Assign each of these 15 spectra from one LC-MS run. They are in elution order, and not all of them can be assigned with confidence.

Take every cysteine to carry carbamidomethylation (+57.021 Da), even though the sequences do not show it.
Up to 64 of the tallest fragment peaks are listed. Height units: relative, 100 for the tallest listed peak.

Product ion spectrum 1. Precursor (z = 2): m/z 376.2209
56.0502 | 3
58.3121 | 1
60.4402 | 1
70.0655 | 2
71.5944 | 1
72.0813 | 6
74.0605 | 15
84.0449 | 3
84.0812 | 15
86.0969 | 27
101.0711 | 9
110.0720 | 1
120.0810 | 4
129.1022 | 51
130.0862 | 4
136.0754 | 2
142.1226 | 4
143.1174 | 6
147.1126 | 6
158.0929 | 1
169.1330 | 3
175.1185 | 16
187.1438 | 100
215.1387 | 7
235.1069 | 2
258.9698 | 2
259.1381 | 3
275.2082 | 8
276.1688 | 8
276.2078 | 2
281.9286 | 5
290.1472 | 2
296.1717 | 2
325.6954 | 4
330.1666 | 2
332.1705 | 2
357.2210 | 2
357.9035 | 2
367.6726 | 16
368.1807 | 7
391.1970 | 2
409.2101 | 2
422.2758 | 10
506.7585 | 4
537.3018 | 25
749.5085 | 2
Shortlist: unassigned

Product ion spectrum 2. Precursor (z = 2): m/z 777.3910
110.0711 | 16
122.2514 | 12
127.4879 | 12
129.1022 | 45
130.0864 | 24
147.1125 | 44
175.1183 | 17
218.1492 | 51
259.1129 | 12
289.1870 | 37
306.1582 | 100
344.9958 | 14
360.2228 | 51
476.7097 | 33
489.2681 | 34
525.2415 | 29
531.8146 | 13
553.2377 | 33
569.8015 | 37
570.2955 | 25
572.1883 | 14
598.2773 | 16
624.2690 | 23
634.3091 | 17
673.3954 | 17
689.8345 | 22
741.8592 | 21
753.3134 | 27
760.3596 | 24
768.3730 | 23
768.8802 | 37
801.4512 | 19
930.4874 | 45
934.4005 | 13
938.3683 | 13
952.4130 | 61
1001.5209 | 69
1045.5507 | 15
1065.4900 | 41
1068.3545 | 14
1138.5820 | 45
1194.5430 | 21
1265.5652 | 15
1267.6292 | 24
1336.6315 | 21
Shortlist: no confident match
Seems to contain ions of: ASQEHAEQAIEAAAK [z=2] - y1 147.1125, y2 218.1492, y3 289.1870, y4 360.2228, y5 489.2681, b5 553.2377, b6 624.2690, b7 753.3134, y8 801.4512, y9 930.4874, b9 952.4130, y10 1001.5209, b10 1065.4900, y11 1138.5820, b11 1194.5430, y12 1267.6292

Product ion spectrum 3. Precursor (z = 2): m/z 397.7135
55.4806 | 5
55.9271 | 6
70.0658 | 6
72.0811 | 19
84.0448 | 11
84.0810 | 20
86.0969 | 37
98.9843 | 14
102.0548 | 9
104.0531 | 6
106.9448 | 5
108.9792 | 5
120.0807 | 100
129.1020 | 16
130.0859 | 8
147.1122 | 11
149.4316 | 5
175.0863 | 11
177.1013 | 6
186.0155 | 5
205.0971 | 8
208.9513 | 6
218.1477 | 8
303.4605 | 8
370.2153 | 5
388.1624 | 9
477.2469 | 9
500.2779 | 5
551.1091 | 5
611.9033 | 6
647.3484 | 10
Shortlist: unknown

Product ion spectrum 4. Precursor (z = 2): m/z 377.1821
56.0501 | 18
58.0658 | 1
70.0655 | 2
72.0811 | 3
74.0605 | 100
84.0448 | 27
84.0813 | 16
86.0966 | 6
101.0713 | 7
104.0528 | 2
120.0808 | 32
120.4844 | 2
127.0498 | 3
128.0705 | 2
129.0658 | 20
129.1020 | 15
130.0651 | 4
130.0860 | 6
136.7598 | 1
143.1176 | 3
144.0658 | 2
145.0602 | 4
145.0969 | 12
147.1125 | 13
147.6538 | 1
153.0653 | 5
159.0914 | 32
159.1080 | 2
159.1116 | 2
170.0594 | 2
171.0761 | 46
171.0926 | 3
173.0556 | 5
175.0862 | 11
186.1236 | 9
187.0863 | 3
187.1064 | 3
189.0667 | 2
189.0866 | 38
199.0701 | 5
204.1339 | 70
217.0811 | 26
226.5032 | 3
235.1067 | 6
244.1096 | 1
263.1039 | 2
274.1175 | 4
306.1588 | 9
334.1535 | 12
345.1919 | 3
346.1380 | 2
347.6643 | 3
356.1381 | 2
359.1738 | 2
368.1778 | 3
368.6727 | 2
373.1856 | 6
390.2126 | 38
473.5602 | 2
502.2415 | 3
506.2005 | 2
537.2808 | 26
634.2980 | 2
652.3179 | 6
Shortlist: no peptide assigned

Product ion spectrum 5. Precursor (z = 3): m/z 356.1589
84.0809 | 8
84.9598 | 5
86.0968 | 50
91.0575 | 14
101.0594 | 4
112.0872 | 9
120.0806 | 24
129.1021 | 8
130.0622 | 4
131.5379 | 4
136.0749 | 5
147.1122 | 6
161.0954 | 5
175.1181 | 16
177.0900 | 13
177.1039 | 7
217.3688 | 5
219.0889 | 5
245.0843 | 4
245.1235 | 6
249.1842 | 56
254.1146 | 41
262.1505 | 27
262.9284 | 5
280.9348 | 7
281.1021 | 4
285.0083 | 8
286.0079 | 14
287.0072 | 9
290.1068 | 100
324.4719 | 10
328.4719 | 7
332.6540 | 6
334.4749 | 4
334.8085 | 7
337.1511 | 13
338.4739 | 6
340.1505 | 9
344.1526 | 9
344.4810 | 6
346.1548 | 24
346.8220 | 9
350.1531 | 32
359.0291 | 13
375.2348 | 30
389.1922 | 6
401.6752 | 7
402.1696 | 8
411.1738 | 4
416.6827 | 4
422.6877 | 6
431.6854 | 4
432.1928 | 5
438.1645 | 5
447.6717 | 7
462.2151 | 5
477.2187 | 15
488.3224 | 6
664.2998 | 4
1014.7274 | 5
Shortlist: unassigned

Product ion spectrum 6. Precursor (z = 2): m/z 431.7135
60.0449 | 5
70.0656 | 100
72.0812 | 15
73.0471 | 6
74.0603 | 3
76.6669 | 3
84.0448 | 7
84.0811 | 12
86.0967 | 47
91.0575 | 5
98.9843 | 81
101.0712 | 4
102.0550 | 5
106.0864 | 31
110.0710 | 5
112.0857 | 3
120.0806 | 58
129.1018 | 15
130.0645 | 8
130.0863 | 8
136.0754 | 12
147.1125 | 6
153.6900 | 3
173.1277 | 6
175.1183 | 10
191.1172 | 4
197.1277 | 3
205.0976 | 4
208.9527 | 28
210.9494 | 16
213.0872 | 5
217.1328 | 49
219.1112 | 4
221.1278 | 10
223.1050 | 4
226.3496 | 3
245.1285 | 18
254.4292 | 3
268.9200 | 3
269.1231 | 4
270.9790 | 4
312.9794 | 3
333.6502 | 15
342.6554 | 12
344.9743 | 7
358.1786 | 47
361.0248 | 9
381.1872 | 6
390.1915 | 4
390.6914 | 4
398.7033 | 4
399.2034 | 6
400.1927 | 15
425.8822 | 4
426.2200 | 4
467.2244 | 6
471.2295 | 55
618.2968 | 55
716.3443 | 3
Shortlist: not identified

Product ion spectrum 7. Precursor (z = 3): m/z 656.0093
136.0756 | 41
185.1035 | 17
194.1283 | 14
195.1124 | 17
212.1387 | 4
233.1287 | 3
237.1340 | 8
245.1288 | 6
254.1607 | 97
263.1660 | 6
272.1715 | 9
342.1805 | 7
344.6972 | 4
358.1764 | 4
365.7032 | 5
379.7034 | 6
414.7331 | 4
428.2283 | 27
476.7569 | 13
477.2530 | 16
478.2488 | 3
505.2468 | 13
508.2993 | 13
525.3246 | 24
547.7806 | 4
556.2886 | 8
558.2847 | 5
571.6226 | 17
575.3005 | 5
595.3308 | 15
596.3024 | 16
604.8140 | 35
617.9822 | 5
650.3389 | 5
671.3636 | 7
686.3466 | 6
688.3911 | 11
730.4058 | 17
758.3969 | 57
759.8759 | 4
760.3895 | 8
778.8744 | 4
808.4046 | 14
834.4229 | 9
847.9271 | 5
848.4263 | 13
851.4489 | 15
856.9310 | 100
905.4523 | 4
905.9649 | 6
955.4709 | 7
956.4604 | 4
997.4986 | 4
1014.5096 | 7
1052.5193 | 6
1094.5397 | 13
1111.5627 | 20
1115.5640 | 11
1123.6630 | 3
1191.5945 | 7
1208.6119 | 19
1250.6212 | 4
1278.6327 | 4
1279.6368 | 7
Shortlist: none found

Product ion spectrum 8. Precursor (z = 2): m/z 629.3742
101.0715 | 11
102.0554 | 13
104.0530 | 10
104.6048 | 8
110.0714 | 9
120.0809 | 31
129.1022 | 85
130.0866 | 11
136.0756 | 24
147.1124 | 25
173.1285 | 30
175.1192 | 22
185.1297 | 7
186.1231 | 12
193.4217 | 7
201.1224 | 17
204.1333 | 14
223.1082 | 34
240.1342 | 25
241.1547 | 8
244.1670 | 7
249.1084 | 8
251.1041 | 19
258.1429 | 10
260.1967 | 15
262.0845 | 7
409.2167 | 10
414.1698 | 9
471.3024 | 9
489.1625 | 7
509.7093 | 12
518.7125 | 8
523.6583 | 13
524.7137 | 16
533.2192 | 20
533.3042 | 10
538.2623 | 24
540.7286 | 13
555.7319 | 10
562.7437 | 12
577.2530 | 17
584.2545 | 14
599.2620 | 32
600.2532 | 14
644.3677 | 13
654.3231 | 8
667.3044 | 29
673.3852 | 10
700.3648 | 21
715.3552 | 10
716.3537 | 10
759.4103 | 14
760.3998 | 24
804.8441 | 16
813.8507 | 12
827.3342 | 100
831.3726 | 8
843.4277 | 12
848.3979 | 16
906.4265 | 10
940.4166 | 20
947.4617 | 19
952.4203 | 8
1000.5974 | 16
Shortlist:
* EKLTINELLGK [0.75]
* something else [0.25]
Peak labels:
101.0715 | 11 "unassigned"
102.0554 | 13 "a1"
104.0530 | 10 "unassigned"
104.6048 | 8 "unassigned"
110.0714 | 9 "unassigned"
120.0809 | 31 "unassigned"
129.1022 | 85 "y1-H2O"
130.0866 | 11 "y1-NH3"
136.0756 | 24 "unassigned"
147.1124 | 25 "y1"
173.1285 | 30 "unassigned"
175.1192 | 22 "unassigned"
185.1297 | 7 "unassigned"
186.1231 | 12 "y2-H2O"
193.4217 | 7 "unassigned"
201.1224 | 17 "unassigned"
204.1333 | 14 "y2"
223.1082 | 34 "unassigned"
240.1342 | 25 "b2-H2O"
241.1547 | 8 "unassigned"
244.1670 | 7 "unassigned"
249.1084 | 8 "unassigned"
251.1041 | 19 "unassigned"
258.1429 | 10 "b2"
260.1967 | 15 "unassigned"
262.0845 | 7 "unassigned"
409.2167 | 10 "unassigned"
414.1698 | 9 "unassigned"
471.3024 | 9 "unassigned"
489.1625 | 7 "unassigned"
509.7093 | 12 "unassigned"
518.7125 | 8 "unassigned"
523.6583 | 13 "unassigned"
524.7137 | 16 "unassigned"
533.2192 | 20 "unassigned"
533.3042 | 10 "unassigned"
538.2623 | 24 "unassigned"
540.7286 | 13 "unassigned"
555.7319 | 10 "unassigned"
562.7437 | 12 "unassigned"
577.2530 | 17 "unassigned"
584.2545 | 14 "unassigned"
599.2620 | 32 "unassigned"
600.2532 | 14 "unassigned"
644.3677 | 13 "unassigned"
654.3231 | 8 "unassigned"
667.3044 | 29 "unassigned"
673.3852 | 10 "y6"
700.3648 | 21 "unassigned"
715.3552 | 10 "unassigned"
716.3537 | 10 "unassigned"
759.4103 | 14 "unassigned"
760.3998 | 24 "unassigned"
804.8441 | 16 "unassigned"
813.8507 | 12 "unassigned"
827.3342 | 100 "unassigned"
831.3726 | 8 "unassigned"
843.4277 | 12 "unassigned"
848.3979 | 16 "unassigned"
906.4265 | 10 "unassigned"
940.4166 | 20 "unassigned"
947.4617 | 19 "unassigned"
952.4203 | 8 "unassigned"
1000.5974 | 16 "y9"
Probable second peptide in the scan: LKEMMTNVICEESFR [z=3] - y1 175.1192, y3 409.2167, y4 538.2623, y5 667.3044, y6 827.3342, b7 848.3979, y7 940.4166, b8 947.4617

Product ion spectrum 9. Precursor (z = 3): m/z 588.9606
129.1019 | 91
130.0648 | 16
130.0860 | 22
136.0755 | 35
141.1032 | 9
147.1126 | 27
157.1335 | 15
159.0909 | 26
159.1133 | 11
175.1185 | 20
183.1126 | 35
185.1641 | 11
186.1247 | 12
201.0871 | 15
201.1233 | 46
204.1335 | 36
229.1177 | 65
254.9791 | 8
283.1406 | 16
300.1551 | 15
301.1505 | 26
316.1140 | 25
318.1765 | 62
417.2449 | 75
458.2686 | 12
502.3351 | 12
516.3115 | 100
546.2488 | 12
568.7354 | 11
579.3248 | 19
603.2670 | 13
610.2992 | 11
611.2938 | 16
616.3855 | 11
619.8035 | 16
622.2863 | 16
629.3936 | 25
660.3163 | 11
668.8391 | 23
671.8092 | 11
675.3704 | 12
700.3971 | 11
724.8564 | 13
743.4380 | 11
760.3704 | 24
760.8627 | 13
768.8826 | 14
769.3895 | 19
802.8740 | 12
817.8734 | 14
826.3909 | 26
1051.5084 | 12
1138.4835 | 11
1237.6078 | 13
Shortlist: unknown

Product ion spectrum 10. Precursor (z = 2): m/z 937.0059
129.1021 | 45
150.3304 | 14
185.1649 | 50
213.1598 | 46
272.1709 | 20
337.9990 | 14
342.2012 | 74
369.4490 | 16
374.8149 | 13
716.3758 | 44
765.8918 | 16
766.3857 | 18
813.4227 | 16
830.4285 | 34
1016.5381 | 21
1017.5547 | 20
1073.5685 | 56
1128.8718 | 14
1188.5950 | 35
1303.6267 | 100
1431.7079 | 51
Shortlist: unidentified

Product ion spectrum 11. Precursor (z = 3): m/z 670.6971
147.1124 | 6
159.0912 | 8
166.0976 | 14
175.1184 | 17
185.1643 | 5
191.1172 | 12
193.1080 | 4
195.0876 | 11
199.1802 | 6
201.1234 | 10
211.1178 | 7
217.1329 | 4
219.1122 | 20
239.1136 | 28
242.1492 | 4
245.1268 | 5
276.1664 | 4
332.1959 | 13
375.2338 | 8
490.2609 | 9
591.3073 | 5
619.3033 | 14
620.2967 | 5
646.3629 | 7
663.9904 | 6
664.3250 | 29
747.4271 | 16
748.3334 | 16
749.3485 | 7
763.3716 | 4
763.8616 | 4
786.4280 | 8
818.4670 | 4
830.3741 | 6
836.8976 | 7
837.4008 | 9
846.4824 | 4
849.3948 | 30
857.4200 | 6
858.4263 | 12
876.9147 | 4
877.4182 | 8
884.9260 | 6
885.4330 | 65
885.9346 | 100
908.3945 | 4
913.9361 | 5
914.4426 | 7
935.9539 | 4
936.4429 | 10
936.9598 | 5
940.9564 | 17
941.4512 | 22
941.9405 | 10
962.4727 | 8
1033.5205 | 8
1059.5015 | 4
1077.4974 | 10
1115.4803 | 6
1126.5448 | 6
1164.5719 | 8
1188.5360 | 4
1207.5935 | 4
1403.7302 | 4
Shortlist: unidentified

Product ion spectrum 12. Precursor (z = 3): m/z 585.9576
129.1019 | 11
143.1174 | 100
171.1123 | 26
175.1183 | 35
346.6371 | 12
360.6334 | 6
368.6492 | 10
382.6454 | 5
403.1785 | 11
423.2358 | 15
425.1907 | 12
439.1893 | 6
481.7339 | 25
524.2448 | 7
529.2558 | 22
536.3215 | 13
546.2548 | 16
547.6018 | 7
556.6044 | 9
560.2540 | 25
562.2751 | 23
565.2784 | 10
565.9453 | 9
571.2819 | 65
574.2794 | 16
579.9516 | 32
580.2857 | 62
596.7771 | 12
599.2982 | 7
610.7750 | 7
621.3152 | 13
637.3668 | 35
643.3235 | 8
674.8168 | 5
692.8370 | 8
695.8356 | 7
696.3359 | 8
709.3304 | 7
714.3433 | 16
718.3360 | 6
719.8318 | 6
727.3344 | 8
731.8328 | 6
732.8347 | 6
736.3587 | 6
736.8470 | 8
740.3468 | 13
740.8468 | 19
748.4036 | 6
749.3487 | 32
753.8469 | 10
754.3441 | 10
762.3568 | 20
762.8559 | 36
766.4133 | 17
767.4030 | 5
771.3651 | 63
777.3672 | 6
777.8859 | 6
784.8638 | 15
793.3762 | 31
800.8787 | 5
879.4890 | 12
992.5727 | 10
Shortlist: unassigned

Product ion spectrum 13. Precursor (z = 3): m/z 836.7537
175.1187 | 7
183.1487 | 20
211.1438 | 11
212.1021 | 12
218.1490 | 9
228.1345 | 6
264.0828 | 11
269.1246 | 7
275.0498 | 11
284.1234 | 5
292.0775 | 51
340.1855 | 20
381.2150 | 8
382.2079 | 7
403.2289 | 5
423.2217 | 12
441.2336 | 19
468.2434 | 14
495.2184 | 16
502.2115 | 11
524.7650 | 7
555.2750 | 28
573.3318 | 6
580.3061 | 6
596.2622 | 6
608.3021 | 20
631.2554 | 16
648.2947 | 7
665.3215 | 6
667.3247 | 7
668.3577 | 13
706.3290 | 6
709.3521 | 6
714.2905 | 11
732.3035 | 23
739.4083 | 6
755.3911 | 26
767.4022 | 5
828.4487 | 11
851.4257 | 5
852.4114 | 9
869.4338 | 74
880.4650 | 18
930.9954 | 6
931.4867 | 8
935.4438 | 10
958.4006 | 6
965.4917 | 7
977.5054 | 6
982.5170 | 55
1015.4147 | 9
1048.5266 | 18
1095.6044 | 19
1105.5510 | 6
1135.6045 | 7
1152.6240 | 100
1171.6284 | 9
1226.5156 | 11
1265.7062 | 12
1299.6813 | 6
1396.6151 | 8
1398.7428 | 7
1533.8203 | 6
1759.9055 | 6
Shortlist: none found

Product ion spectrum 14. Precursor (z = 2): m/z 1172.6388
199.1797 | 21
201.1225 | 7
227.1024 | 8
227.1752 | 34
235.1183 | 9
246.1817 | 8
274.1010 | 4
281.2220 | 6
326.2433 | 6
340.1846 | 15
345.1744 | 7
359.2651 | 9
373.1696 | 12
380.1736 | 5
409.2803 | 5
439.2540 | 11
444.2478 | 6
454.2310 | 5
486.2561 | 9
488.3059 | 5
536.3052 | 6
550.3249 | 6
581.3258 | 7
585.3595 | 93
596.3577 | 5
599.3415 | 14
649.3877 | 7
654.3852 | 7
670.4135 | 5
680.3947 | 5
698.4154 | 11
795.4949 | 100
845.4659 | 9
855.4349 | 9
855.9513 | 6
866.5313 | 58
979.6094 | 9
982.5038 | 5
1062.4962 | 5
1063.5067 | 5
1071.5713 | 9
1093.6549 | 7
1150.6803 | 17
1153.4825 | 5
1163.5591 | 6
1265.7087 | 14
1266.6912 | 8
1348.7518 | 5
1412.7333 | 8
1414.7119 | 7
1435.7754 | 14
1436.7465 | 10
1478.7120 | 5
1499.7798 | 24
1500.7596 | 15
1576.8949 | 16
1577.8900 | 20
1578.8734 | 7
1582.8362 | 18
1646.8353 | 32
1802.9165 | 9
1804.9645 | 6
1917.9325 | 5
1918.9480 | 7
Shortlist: unidentified

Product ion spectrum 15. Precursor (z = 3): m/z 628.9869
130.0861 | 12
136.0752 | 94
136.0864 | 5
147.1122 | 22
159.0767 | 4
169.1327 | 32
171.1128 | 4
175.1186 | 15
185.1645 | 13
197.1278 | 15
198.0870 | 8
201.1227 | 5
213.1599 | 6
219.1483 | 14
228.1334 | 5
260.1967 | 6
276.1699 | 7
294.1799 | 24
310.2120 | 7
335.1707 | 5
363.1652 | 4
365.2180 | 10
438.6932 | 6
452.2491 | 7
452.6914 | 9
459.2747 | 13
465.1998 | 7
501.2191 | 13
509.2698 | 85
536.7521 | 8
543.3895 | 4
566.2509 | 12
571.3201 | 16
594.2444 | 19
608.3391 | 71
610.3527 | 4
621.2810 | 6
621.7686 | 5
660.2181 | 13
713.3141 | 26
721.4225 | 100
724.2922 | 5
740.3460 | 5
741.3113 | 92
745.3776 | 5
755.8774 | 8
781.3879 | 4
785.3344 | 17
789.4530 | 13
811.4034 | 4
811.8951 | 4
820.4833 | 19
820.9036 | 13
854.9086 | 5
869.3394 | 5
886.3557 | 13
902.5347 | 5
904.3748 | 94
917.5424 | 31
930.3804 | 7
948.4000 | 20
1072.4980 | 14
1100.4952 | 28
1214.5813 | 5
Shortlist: unknown

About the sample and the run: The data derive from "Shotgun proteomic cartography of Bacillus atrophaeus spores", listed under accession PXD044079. Sampled organism(s): Bacillus atrophaeus ATCC 9372. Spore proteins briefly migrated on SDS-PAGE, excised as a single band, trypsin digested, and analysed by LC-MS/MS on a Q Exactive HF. Sample conditions: strain: ATCC 9372; material: spores; extract: SDS-PAGE single band, trypsin digest. The protein sample was treated with trypsin for digestion. Analysis was carried out on Q Exactive HF.